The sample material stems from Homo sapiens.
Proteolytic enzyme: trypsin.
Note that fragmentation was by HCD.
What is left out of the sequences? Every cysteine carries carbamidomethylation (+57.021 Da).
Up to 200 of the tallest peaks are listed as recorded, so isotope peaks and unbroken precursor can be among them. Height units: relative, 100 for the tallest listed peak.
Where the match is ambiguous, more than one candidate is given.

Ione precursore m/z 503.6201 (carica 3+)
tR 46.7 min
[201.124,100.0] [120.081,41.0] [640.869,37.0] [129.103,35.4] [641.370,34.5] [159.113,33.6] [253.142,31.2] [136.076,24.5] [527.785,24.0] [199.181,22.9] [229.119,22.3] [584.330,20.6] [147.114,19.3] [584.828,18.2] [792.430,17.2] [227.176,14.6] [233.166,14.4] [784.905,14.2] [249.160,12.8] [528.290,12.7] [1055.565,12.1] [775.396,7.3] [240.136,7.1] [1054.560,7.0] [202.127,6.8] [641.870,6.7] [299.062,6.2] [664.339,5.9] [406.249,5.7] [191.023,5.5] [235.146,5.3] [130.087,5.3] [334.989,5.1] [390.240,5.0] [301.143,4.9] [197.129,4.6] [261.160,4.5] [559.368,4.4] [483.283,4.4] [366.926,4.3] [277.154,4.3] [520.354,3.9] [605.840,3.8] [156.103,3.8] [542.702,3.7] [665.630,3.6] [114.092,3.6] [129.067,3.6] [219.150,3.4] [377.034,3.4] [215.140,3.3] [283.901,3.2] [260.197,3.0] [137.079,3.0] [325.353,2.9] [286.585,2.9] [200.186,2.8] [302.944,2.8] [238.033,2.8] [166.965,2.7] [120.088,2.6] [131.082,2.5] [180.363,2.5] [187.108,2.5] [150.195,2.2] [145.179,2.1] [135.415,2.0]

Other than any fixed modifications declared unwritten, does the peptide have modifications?
Modifications to report: none.

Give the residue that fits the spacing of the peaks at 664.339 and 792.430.
The two peaks differ by 128.091; this matches lysine (K), residue mass 128.095.

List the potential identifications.
DIILYVKEEMKK
Confidence: 99%

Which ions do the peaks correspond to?
y_1-H2O 129.103; y_1-NH3 130.087; Y immonium 136.076; Y immonium M+1 137.079; y_1 147.114; internal II-CO 199.181; internal II-CO M+1 200.186; a_2 201.124; a_2 M+1 202.127; internal II 227.176; b_2 229.119; internal LY-CO 249.160; internal LY 277.154; internal ILY 390.240; y_3 406.249; y_8 2+ 527.785; y_8 2+ M+1 528.290; y_9 2+ 584.330; y_9 2+ M+1 584.828; y_10 2+ 640.869; y_10 2+ M+1 641.370; y_10 2+ M+2 641.870; y_5 664.339; y_6 792.430; y_8 1054.560